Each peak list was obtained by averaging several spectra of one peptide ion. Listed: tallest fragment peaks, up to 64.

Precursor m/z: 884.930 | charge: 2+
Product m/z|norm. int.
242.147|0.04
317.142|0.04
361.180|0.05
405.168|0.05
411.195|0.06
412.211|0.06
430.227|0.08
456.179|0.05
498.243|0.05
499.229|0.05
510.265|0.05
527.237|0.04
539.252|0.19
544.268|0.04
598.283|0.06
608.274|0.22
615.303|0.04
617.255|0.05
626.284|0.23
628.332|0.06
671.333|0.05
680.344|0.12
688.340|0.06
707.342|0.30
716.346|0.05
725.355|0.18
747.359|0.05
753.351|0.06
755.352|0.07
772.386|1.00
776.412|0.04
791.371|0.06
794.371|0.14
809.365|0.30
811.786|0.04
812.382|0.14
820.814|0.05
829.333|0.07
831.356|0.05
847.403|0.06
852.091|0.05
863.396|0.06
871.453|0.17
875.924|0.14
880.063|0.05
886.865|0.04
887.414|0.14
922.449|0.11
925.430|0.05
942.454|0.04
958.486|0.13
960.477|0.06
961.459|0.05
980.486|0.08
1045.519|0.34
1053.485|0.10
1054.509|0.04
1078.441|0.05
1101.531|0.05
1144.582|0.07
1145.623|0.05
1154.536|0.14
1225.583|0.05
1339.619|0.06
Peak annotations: 361.180: y3 | 809.365: y7 | 922.449: y8 | 1053.485: y9 | 527.237: y9^2 | 1154.536: y10 | 1225.583: y11 | 1339.619: y12 | 755.352: y14^2 | 317.142: b4 | 430.227: b5 | 544.268: b6 | 615.303: b7 | 716.346: b8 | 847.403: b9 | 960.477: b10 | 791.371: y7-18 | 412.211: b5-18 | 598.283: b7-17 | 942.454: b10-18 | 875.924: precursor-18^2 | 242.147: int(AGL)
ID: STAGLNATMIGDYLGER, 99%
Modified residues: none; Elemental formula: C74H121N21O27S; Calculated mass: 1767.8461 Da; Backbone bonds with an ion: 9 of 16

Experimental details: Organism of origin: Zea mays. Peptides were fragmented with CID.